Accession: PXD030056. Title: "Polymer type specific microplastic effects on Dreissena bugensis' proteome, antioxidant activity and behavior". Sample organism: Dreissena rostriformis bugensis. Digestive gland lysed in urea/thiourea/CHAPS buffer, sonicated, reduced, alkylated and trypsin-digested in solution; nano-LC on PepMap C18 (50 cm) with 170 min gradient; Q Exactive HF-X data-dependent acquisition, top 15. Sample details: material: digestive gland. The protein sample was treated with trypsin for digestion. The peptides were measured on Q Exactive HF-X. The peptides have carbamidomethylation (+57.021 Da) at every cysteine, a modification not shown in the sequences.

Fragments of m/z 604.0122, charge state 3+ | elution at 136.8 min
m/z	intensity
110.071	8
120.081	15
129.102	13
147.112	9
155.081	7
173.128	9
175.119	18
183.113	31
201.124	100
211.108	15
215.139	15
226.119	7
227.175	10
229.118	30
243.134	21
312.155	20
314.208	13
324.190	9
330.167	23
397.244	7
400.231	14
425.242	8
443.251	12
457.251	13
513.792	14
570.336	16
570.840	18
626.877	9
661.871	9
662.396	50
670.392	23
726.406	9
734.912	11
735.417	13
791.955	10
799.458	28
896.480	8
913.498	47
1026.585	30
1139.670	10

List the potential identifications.
EVIESLLLNHGAVLFR (99%)

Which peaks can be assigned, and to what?
immonium H 110.071
immonium F 120.081
y1 175.119
a2 201.124
b2-H2O 211.108
int. IE-CO 215.139
int. LL 227.175
b2 229.118
int. IE 243.134
int. IES-H2O 312.155
a3 314.208
b3-H2O 324.190
int. IES 330.167
y7++ 400.231
int. IESL 443.251
y8++ 457.251
y9++ 513.792
y10++ 570.336
y10++ iso1 570.840
y11++ 626.877
y12-NH3++ 661.871
y6 662.396
y12++ 670.392
y13-NH3++ 726.406
y13++ 734.912
y13++ iso1 735.417
y7 799.458
y8-NH3 896.480
y8 913.498
y9 1026.585
y10 1139.670